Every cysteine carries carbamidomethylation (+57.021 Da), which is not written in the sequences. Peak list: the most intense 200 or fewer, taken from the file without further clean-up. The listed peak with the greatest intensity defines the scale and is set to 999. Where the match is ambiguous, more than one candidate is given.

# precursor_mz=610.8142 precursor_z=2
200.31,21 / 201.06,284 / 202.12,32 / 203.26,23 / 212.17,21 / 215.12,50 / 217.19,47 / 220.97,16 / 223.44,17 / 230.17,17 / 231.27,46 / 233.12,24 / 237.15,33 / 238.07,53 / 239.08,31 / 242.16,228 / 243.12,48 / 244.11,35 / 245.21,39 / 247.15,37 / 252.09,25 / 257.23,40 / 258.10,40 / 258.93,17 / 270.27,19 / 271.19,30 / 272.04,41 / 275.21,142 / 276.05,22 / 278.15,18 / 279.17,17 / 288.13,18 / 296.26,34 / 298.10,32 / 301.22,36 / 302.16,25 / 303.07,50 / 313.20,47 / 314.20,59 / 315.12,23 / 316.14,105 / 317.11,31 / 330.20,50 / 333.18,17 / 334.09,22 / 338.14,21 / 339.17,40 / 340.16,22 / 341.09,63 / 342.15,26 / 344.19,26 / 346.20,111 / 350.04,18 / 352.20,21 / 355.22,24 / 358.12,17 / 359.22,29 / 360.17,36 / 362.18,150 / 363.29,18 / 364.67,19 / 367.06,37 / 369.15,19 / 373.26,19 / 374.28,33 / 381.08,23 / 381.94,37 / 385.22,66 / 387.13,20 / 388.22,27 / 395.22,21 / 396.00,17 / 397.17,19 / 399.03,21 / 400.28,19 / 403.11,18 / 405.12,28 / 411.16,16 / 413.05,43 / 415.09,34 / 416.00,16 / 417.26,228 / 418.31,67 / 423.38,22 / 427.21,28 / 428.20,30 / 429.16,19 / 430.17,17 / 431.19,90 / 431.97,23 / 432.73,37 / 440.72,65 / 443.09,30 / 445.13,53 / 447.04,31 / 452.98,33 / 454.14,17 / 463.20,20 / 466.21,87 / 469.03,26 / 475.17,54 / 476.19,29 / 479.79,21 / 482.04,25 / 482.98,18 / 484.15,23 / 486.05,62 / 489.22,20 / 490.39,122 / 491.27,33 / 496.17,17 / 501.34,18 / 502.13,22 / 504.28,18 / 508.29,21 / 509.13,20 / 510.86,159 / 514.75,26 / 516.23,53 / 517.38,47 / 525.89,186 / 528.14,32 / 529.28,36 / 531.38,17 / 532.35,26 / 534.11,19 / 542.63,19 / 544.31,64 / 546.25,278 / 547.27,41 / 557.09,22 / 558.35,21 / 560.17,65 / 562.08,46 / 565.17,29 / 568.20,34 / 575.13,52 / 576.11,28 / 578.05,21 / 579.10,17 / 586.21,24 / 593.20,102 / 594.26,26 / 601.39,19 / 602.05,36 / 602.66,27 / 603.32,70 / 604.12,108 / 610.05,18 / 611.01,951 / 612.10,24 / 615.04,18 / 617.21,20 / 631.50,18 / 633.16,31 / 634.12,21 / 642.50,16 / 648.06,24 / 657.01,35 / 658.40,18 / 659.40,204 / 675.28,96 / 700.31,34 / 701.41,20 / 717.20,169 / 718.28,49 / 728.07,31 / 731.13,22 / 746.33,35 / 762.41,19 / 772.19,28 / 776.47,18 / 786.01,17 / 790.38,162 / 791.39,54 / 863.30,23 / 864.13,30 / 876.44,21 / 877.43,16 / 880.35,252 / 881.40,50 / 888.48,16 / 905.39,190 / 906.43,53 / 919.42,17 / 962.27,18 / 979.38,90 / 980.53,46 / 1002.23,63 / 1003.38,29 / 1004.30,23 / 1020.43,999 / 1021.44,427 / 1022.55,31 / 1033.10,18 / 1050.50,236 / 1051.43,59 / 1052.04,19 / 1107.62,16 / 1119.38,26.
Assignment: TVDDMIEAAKK, probability 99%
Modified residues: none
Elemental formula: C51H89N13O19S
Theoretical neutral mass: 1219.6118 Da
Error: +1.6 ppm
Cleavages seen: 8 of 10
Precursor neutral mass: 1219.614 Da
Labelled peaks:
275.21 y2
346.20 y3
417.26 y4
546.25 y5
659.40 y6
790.38 y7
905.39 y8
1020.43 y9
510.86 y9^2
201.06 b2
316.14 b3
431.19 b4
675.28 b6
298.10 b3-H2O
418.31 y4+i
547.27 y5+i
791.39 y7+i
906.43 y8+i
1021.44 y9+i

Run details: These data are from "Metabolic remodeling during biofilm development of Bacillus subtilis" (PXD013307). The specimen is from Bacillus subtilis subsp. subtilis NCIB 3610 = ATCC 6051 = DSM 10. Recorded for this sample: strain: NCIB 3610; material: pellicle biofilm cells; time: 32 h. Enzyme: trypsin. Fragmentation technique: HCD. Fragments were measured at unit resolution, so match them within 0.5 m/z.